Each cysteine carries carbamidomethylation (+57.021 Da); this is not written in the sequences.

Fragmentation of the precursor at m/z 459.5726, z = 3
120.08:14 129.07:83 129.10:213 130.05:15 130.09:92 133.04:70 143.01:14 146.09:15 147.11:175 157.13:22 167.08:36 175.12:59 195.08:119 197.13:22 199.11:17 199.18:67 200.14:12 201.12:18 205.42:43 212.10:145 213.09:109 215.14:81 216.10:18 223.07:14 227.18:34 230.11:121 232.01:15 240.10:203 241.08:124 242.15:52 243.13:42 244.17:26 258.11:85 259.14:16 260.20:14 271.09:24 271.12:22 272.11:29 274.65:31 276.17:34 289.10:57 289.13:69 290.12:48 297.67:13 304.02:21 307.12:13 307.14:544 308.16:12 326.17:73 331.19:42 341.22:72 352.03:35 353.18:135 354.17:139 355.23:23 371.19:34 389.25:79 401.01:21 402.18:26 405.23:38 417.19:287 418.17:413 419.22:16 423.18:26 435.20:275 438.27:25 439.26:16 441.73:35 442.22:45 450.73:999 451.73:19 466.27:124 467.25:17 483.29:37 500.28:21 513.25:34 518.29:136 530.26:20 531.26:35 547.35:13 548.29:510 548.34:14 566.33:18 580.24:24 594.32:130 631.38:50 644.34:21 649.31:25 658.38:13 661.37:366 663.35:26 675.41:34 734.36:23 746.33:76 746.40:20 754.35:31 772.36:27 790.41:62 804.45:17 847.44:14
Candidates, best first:
- KGESQTDIEITR - 90%
Molecular formula: C56H97N17O23 | Calculated monoisotopic mass: 1375.6943 Da | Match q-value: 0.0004 | Protein's organism: Homo sapiens
Fragment assignments: y1 175.12, y2-NH3 259.14, y2 276.17, y3 389.25, y4-H2O 500.28, y4 518.29, b5 530.26, y5 631.38, b7 746.33, y6 746.40
Apparently also in the isolation window: AGSQSFPPK, charge 2, m/z 459.74; its peaks: b2 129.07, y1 147.11, b3 216.10, y2 244.17, y3 341.22, b8 772.36, y7 790.41

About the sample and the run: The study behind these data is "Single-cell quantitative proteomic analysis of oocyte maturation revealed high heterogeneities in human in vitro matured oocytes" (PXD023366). The sample analysed here came from Homo sapiens. Single-cell label-free proteomics compared human oocytes at the germinal vesicle (immature) stage with metaphase II oocytes matured in vitro or in vivo, to describe protein changes during maturation and heterogeneity of in vitro matured oocytes. Several oocytes were often taken from the same donor. The protease used was trypsin. Setup: Q Exactive HF, HCD.